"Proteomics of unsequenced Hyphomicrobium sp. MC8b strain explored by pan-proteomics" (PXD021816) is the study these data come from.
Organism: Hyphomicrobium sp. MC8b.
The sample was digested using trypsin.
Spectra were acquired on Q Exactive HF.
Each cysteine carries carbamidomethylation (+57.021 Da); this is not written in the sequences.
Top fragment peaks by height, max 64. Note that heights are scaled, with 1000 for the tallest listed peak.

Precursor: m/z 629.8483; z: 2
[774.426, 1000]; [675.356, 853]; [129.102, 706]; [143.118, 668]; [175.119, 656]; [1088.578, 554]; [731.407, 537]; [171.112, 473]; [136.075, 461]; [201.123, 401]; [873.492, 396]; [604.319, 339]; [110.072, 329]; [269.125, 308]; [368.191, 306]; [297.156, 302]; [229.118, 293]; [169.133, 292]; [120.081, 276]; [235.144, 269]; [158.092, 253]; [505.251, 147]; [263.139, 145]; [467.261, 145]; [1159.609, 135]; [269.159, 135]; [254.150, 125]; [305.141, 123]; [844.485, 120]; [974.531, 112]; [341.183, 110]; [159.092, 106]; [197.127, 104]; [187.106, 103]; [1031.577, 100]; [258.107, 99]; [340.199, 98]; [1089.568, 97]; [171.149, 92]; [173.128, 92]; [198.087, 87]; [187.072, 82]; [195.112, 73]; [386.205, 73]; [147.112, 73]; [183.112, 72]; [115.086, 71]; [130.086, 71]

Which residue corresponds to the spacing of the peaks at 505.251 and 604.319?
With a residue mass of 99.068, valine (V) matches the gap of 99.068.

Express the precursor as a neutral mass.
1257.682 Da, the result of (m/z minus 1.00728) times 2.

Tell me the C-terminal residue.
R (arginine).

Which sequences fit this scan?
1. VAGGTVVAVSGWR	secure, 99%

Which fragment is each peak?
175.119 [y1]; 505.251 [y4]; 604.319 [y5]; 675.356 [y6]; 774.426 [y7]; 873.492 [y8]; 974.531 [y9]; 1088.578 [y11]; 1159.609 [y12]; 171.112 [b2]; 386.205 [b5]; 158.092 [y1-NH3]; 368.191 [b5-H2O]; 467.261 [b6-H2O]; 143.118 [a2]; 173.128 [internal-TV-CO]; 183.112 [internal-TV-H2O]; 187.106 [internal-VS]; 201.123 [internal-TV]; 159.092 [imm. W]

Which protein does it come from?
UPF0056 membrane protein (SAMN04488557_0201, A0A1I7MTZ9, Hyphomicrobium facile), residues 81 to 93.

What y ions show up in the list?
y1, y4, y5, y6, y7, y8, y9, y11 and y12.